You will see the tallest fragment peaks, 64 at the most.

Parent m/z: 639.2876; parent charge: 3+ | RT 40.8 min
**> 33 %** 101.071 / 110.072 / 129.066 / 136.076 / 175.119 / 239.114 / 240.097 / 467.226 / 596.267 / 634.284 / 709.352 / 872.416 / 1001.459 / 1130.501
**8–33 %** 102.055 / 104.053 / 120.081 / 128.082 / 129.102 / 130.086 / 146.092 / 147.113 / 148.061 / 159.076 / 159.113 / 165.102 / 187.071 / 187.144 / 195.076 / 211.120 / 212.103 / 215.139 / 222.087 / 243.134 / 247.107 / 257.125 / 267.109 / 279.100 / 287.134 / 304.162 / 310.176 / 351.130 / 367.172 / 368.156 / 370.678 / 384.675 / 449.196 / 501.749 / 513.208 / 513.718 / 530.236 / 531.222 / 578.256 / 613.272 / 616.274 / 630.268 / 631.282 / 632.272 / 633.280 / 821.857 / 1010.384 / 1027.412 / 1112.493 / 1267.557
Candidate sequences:
  QQQYTHEEYLEYER: 0.99
Modifications: none
Formula: C84H118N22O30
Monoisotopic mass: 1914.8384 Da
Precursor mass error: +1.3 ppm
Intensity explained: 72%
Bond coverage: 10 of 13
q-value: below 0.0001
From protein: Calcium binding EF-hand protein (NUCB1, O16124)
Position in protein: 333-346
Organism: Drosophila melanogaster
Precursor neutral mass: 1914.841 Da
Peaks accounted for:
| m/z | ion |
|---|---|
| 101.071 | a1 |
| 102.055 | imm E |
| 110.072 | imm H |
| 136.076 | imm Y |
| 175.119 | y1 |
| 215.139 | int(LE-28) |
| 239.114 | b2-18 |
| 240.097 | b2-17 |
| 243.134 | int(LE) |
| 257.125 | b2 |
| 267.109 | int(HE) |
| 287.134 | y2-17 |
| 304.162 | y2 |
| 367.172 | b3-18 |
| 368.156 | b3-17 |
| 384.675 | b6-18(2+) |
| 449.196 | b7-18(2+) |
| 467.226 | y3 |
| 513.718 | b8-18(2+) |
| 530.236 | b4-18 |
| 531.222 | b4-17 |
| 578.256 | y4-18 |
| 596.267 | y4 |
| 631.282 | b5-18 |
| 632.272 | b5-17 |
| 633.280 | precursor-18(3+) |
| 634.284 | y9(2+) |
| 709.352 | y5 |
| 821.857 | y12-17(2+) |
| 872.416 | y6 |
| 1001.459 | y7 |
| 1027.412 | b8-17 |
| 1112.493 | y8-18 |
| 1130.501 | y8 |
| 1267.557 | y9 |

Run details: Sample: Drosophila melanogaster. Cleavage enzyme: trypsin. The fragmentation method was HCD, and the measurements were made on Q Exactive.